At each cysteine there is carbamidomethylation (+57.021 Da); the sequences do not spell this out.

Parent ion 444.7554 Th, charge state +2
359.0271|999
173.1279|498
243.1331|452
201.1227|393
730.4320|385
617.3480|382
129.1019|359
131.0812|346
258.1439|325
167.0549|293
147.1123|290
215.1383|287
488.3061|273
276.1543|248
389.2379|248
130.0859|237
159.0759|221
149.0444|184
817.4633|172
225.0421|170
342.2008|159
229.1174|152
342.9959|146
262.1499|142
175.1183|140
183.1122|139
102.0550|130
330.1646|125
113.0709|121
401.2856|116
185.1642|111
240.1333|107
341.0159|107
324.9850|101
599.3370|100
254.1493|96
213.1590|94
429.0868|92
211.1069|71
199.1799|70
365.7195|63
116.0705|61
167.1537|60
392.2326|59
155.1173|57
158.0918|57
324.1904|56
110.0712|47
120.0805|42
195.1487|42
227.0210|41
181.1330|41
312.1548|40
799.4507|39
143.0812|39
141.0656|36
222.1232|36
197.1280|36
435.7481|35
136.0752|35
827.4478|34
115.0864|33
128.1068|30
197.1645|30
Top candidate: ASLEVLEK (0.99)
Elemental formula: C39H69N9O14 | Monoisotopic mass: 887.4964 Da | Precursor error: -0.2 ppm | Bond coverage: 7 of 7 | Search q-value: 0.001 | Protein match: Bm10834 (Bm10834, A0A0K0IPP2) | Residues: 213-220 | Species: Brugia malayi | Neutral mass: 887.496 Da | Order taken from the database: none
Annotated peaks: 147.1123 -> y1; 276.1543 -> y2; 389.2379 -> y3; 488.3061 -> y4; 617.3480 -> y5; 730.4320 -> y6; 365.7195 -> y6++; 817.4633 -> y7; 159.0759 -> b2; 129.1019 -> y1-H2O; 130.0859 -> y1-NH3; 258.1439 -> y2-H2O; 599.3370 -> y5-H2O; 799.4507 -> y7-H2O; 141.0656 -> b2-H2O; 254.1493 -> b3-H2O; 131.0812 -> a2; 435.7481 -> prec-H2O++; 312.1548 -> int. SLE-H2O; 324.1904 -> int. LEV-H2O; 330.1646 -> int. SLE; 342.2008 -> int. LEV; 102.0550 -> imm. E

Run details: This sample is of Brugia malayi origin. Digestion enzyme: trypsin. Mass spectrometer Q Exactive, fragmentation HCD.